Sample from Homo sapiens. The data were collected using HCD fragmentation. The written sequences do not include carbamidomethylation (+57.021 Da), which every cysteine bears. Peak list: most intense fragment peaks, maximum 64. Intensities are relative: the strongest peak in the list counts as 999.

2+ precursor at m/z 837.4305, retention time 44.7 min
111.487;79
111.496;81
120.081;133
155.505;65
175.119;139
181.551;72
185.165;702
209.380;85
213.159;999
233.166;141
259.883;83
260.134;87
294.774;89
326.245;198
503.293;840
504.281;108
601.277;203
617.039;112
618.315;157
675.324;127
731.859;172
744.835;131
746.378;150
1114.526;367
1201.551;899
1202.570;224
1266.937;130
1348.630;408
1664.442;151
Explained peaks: 175.119 is y1, 503.293 is y4, 618.315 is y5, 746.378 is y6, 1114.526 is y10, 1201.551 is y11, 601.277 is y11++, 1348.630 is y12, 213.159 is b2, 326.245 is b3, 185.165 is a2, 120.081 is immonium F
Best match: IVLFSGSSHQDLSQR, probability 99%
Modifications: none
Theoretical neutral mass: 1672.8533 Da
Bonds covered: 8 of 14
Taxon: Homo sapiens
Neutral mass: 1672.846 Da
Residues whose order the peaks leave open: I1-V2, G6-H9, L12-Q14